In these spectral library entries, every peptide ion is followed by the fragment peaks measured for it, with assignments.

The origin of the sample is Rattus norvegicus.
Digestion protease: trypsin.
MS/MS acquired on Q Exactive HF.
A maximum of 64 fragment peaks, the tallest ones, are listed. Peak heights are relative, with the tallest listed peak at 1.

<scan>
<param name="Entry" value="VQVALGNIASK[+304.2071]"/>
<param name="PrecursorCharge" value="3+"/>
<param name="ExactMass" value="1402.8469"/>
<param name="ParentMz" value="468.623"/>
<masses>868.466 795.472 708.401 682.388 665.362 637.367 611.351 609.389 594.323 591.379 583.320 568.345 566.293 561.332 548.337 538.352 537.349 535.251 523.323 511.324 455.261 452.250 451.320 440.283 438.235 436.183 418.173 412.256 410.240 408.189 400.162 398.240 395.229 388.288 356.193 327.202 321.156 305.215 304.231 299.172 289.115 285.155 284.197 280.129 262.119 248.194 240.134 233.180 230.170 228.134 211.108 200.139 194.648 187.087 185.129 183.113 175.071 172.072 171.113 159.092 157.134 147.076 120.081 117.102</masses>
<heights>0.035 0.033 0.035 0.346 0.131 0.044 0.404 0.450 0.038 0.138 0.037 0.099 0.036 0.080 0.030 0.973 0.044 0.029 0.035 0.073 0.080 0.034 0.630 1.000 0.038 0.050 0.045 0.050 0.037 0.064 0.034 0.137 0.037 0.058 0.054 0.126 0.030 0.588 0.073 0.055 0.030 0.102 0.037 0.072 0.052 0.057 0.044 0.032 0.122 0.316 0.068 0.060 0.042 0.066 0.051 0.050 0.041 0.065 0.045 0.400 0.049 0.088 0.246 0.100</heights>
<label>"" "b8" "" "b7" "b7-NH3" "" "" "y3" "" "y3-H2O" "" "b6" "" "" "" "y2" "" "" "" "b5" "" "" "y1" "" "" "" "" "int. QVAL" "" "" "" "b4" "" "" "int. ALGN" "b3" "" "whole tag" "" "int. QVA" "" "int. LGN" "int. VAL" "" "" "" "" "" "" "b2" "b2-NH3" "a2" "" "" "int. AL" "" "" "int. GN" "int. VA" "" "int. AL-CO" "" "" ""</label>
</scan>
Confidence: very strong, 99%

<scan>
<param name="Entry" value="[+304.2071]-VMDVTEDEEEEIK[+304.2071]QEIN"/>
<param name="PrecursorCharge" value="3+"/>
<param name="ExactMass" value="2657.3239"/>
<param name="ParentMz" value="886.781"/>
<masses>2413.192 2284.149 2173.108 2156.094 2128.100 1723.797 1610.707 1544.791 1481.665 1352.622 1348.669 1334.610 1234.624 1223.579 1205.568 1094.537 1076.526 1061.578 1048.634 979.510 961.499 935.549 932.535 918.523 850.467 844.471 832.456 803.491 786.468 775.499 749.419 721.425 690.411 675.436 674.453 662.417 650.351 561.369 546.394 535.324 503.163 475.167 461.305 451.319 404.283 388.288 388.135 374.120 370.124 356.109 346.125 305.215 259.093 258.109 246.145 245.077 241.082 231.098 230.170 227.066 215.139 213.087 197.128 120.081</masses>
<heights>0.095 0.093 0.077 0.280 0.073 0.047 0.130 0.090 0.105 0.216 0.089 0.053 0.053 0.391 0.048 0.553 0.086 0.096 0.081 0.544 0.239 0.258 0.151 0.074 0.690 0.142 0.328 0.333 0.061 0.069 1.000 0.057 0.253 0.107 0.061 0.046 0.665 0.196 0.078 0.142 0.049 0.048 0.142 0.054 0.218 0.287 0.052 0.122 0.062 0.073 0.189 0.229 0.244 0.112 0.097 0.205 0.176 0.086 0.070 0.047 0.062 0.062 0.056 0.053</heights>
<label>"b15" "b14" "" "b13" "a13" "b12" "b11" "" "b10" "b9" "" "b9-H2O" "" "b8" "b8-H2O" "b7" "b7-H2O" "" "y6" "b6" "b6-H2O" "y5" "" "y5-NH3" "b5" "" "b5-H2O" "int. EIK[+304.2071]Q" "" "" "b4" "a4" "int. K[+304.2071]QE" "int. EIK[+304.2071]" "int. IK[+304.2071]Q" "" "b3" "int. K[+304.2071]Q" "int. IK[+304.2071]" "b2" "int. EDEE" "int. TEDE" "" "" "b1" "" "int. EEE" "int. EDE" "int. EEE-H2O" "int. EDE-H2O" "int. TED" "whole tag" "int. EE" "int. QE" "y2" "int. ED" "int. EE-H2O" "int. TE" "" "int. ED-H2O" "" "int. TE-H2O" "" ""</label>
</scan>
Confidence: very strong, 99%

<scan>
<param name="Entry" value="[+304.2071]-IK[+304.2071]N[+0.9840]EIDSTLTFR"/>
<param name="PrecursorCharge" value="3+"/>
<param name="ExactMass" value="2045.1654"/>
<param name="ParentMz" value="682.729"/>
<masses>2064.127 2027.171 1917.043 1890.052 1885.036 1872.038 1868.025 1826.913 1817.012 1737.938 1734.935 1730.922 1725.899 1660.933 1658.821 1628.882 1529.786 1473.748 1379.785 1310.762 1282.768 1248.640 1230.627 1196.580 1114.640 1102.609 1094.669 1081.554 1057.619 1048.521 971.552 965.629 952.511 933.492 808.495 797.391 796.438 724.400 678.448 649.367 645.427 579.379 578.331 562.352 522.358 517.367 501.246 451.320 440.283 418.299 404.283 388.288 342.130 323.226 305.215 303.146 230.171 227.103 226.119 183.149 175.119 136.076 120.081 110.071</masses>
<heights>0.121 0.058 0.081 1.000 0.438 0.117 0.104 0.076 0.064 0.066 0.123 0.071 0.120 0.100 0.109 0.102 0.080 0.067 0.066 0.196 0.082 0.140 0.092 0.190 0.282 0.079 0.061 0.499 0.137 0.325 0.057 0.169 0.093 0.060 0.251 0.063 0.193 0.341 0.067 0.212 0.227 0.126 0.086 0.083 0.057 0.093 0.084 0.352 0.063 0.114 0.097 0.124 0.075 0.108 0.230 0.111 0.156 0.089 0.063 0.066 0.133 0.337 0.267 0.665</heights>
<label>"" "" "" "" "" "" "" "" "" "" "" "" "" "" "" "y11" "" "" "" "" "" "" "" "y10" "" "" "b4" "y9" "" "" "" "b3" "y8" "" "" "" "" "y6" "" "" "" "" "" "" "" "" "" "" "" "b1" "" "" "" "" "whole tag" "" "" "" "" "" "y1" "" "F immonium" ""</label>
</scan>
Confidence: very strong, 99%

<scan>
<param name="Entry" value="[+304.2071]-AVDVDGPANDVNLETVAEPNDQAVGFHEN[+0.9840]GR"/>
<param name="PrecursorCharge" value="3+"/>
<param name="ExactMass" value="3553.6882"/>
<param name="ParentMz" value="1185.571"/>
<masses>1971.885 1842.844 1797.896 1779.870 1740.793 1713.863 1696.837 1641.725 1624.710 1584.819 1570.688 1567.800 1552.673 1471.735 1454.714 1441.646 1424.624 1410.592 1357.693 1344.594 1340.674 1312.672 1258.624 1240.609 1230.551 1210.515 1143.596 1115.522 1098.499 1029.554 1011.544 1001.560 987.464 958.516 940.506 916.426 912.511 861.464 817.359 804.442 760.338 689.416 613.269 590.347 570.216 526.226 476.210 475.320 455.189 440.217 438.161 398.167 376.252 357.177 347.168 329.146 327.130 283.140 232.140 230.077 228.134 204.087 200.139 138.055</masses>
<heights>0.053 0.103 0.029 0.041 0.082 0.026 0.037 0.336 0.031 0.428 0.174 0.083 0.054 0.126 0.075 1.000 0.108 0.026 0.286 0.051 0.058 0.026 0.519 0.104 0.058 0.070 0.135 0.228 0.098 0.278 0.070 0.032 0.122 0.081 0.066 0.156 0.063 0.554 0.347 0.643 0.059 0.330 0.140 0.265 0.038 0.039 0.059 0.112 0.100 0.046 0.040 0.078 0.090 0.027 0.048 0.037 0.035 0.028 0.156 0.023 0.050 0.040 0.036 0.062</heights>
<label>"" "" "b15-NH3" "" "y16" "b14" "b14-NH3" "y15" "y15-NH3" "b13" "y14" "b13-NH3" "y14-H2O" "b12" "b12-NH3" "y13" "y13-NH3" "" "b11" "y12" "b11-NH3" "" "b10" "b10-H2O" "y11" "" "b9" "y10" "y10-NH3" "b8" "b8-H2O" "a8" "y9" "b7" "b7-H2O" "y8" "" "b6" "y7" "b5" "y6" "b4" "y5" "b3" "" "int. PNDQA" "y4" "b2" "int. PNDQ" "" "" "int. PAND" "b1" "int. NLE" "y3" "int. NDV" "int. PND" "int. PAN" "y2" "int. ND" "int. NL" "" "int. NL-CO" ""</label>
</scan>
Confidence: very strong, 99%